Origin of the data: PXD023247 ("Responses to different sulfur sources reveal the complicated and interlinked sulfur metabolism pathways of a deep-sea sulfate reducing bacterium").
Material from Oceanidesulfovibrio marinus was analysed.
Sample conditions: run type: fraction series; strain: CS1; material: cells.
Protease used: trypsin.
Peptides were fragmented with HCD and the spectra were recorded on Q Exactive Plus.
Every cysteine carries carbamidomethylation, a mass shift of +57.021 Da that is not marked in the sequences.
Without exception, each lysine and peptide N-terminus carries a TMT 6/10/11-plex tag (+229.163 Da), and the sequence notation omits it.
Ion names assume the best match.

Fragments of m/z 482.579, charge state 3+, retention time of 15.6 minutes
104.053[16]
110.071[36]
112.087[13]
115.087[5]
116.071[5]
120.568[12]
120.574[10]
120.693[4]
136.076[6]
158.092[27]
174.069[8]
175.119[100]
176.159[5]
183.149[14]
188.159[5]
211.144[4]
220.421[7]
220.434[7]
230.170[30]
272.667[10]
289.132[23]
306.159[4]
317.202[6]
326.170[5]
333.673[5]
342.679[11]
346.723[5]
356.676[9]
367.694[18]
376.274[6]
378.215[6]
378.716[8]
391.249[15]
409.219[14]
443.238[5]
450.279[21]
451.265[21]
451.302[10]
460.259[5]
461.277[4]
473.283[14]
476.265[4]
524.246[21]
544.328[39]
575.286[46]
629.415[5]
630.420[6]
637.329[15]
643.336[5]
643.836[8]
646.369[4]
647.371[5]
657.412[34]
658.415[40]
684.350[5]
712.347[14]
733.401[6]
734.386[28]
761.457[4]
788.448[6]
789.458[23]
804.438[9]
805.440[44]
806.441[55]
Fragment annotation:
immonium H: 110.071
immonium R-NH3: 112.087
immonium Y: 136.076
y1-NH3: 158.092
y1: 175.119
cleaved tag: 230.170
internal PLD: 326.170
b4^2: 356.676
y6^2: 367.694
y3: 409.219
b2: 460.259
y4: 524.246
b3: 575.286
y5: 637.329
a4: 684.350
b4: 712.347
y6: 734.386
Hits:
1) TEDHPLDYAR, 99%
Explained intensity: 40% | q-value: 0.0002 | From protein: DNA ligase (DQK91_21210, A0A6P1ZC69) | Protein's organism: Oceanidesulfovibrio marinus | Observed mass: 1444.715 Da | Order not shown by the fragments: T1-E2, Y8-A9